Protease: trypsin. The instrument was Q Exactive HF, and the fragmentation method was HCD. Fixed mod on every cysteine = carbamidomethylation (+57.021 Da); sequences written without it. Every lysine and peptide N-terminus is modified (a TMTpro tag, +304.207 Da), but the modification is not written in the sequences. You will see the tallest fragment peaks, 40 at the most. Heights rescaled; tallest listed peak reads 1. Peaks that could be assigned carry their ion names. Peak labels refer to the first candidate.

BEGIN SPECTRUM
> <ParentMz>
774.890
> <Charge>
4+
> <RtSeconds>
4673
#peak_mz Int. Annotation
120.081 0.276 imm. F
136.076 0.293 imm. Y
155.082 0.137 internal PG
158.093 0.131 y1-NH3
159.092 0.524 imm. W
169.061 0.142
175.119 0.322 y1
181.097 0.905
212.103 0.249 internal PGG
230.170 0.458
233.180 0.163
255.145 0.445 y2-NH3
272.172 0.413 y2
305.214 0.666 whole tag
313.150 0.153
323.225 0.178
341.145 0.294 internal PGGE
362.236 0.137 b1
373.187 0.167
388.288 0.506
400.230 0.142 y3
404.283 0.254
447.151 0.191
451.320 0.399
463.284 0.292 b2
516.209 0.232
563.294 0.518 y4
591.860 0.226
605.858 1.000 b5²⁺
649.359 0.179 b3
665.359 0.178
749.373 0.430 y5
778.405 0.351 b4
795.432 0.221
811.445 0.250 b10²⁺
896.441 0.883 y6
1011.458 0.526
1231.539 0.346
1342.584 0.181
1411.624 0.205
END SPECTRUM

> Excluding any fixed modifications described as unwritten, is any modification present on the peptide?
Yes - oxidation on M12.

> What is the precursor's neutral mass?
The value is 3095.531 Da, the product of (m/z − 1.00728) and 4.

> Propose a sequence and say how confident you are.
  GTWEKPGGEAPM[Oxidation]GYDFWYQPR 90%

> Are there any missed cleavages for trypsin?
Zero.

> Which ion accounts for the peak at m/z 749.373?
What appears at m/z 749.373 is y5, namely the last 5 residues (WYQPR), charge 1+.

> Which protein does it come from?
Methanethiol oxidase (Selenbp1, Q8VIF7), residues 175 to 195.